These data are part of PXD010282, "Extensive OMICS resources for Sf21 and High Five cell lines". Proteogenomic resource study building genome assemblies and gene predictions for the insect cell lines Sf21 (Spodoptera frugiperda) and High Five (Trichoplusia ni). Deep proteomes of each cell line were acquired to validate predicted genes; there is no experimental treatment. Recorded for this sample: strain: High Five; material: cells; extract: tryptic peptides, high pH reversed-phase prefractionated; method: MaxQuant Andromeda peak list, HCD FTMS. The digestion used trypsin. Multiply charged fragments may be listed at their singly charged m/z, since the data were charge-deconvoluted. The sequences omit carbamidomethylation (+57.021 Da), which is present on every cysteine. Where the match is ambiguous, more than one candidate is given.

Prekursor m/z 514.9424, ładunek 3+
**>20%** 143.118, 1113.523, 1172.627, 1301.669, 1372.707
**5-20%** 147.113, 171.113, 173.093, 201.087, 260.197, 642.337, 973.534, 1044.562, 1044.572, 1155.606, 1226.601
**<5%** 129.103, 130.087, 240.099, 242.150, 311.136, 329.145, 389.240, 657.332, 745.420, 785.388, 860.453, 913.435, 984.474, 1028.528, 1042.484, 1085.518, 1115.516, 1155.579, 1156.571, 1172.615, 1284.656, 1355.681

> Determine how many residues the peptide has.
It has 14 residues.

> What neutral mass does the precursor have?
With 1.00728 as the proton mass, (m/z − 1.00728) × 3 = 1541.805 Da.

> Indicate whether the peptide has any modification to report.
No reportable modification.

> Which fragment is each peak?
147.113 -> y(1)+ | 260.197 -> y(2)+ | 389.240 -> y(3)+ | 745.420 -> y(6)+ | 860.453 -> y(7)+ | 973.534 -> y(8)+ | 1044.572 -> y(9)+ | 1172.627 -> y(10)+ | 1301.669 -> y(11)+ | 1372.707 -> y(12)+ | 171.113 -> b(2)+ | 242.150 -> b(3)+ | 129.103 -> y(1)-H2O+ | 130.087 -> y(1)-NH3+ | 1155.606 -> y(10)-NH3+ | 642.337 -> y(11)-H2O++ | 1355.681 -> y(12)-NH3+ | 143.118 -> a(2)+ | 173.093 -> internal AE-CO | 201.087 -> internal AE | 311.136 -> internal AEQ-H2O | 329.145 -> internal AEQ

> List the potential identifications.
GLAEQALDRAEELK - very high

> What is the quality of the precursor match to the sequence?
The calculated value is m/z 514.9423, and the resulting error is +0.3 ppm.

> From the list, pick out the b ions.
b2 and b3.

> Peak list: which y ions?
y1, y2, y3, y6, y7, y8, y9, y10, y11 and y12.

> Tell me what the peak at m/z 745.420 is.
That peak, m/z 745.420, is y(6)+: the last 6 residues (RAEELK), charge 1+.